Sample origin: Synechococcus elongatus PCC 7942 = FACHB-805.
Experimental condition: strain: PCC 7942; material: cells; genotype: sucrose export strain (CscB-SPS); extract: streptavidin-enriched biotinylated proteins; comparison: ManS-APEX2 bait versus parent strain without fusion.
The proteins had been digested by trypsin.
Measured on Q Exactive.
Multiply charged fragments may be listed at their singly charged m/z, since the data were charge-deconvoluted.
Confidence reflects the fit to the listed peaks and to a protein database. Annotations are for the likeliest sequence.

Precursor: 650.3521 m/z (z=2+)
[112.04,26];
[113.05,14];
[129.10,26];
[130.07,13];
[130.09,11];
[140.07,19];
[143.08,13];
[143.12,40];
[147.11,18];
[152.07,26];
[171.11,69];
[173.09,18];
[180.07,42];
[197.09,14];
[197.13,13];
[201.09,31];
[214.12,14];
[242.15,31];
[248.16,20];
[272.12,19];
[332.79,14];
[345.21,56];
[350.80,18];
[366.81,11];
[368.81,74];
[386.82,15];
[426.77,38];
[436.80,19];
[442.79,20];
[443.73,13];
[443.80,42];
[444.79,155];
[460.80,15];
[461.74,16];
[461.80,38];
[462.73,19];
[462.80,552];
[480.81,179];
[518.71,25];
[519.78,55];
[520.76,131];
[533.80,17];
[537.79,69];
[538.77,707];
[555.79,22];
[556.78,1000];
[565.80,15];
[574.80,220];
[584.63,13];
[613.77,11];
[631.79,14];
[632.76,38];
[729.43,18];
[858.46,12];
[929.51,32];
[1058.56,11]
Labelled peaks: y1 +K = 147.11; y2 +T = 248.16; y3 +P = 345.21; y7 = 729.43; y8 +E = 858.46; y9 +A = 929.51; y10 +E = 1058.56; b2 +VA = 171.11; b3 +A = 242.15; y1-H2O = 129.10; y1-NH3 = 130.09; y11-NH3++ = 556.78; a2 = 143.12; int. AAE = 272.12
Call: VAAEAEANKAPTK
Certainty: almost certain
Runners-up: n/a
Modifications: none
Elemental formula: C55H94N16O20
Calculated mass: 1298.6830 Da
Bonds covered: 8 of 12
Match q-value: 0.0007
Protein: Uncharacterized protein (Synpcc7942_0843, Q31PZ5)
Position in protein: 98-110
Measured neutral mass: 1298.690 Da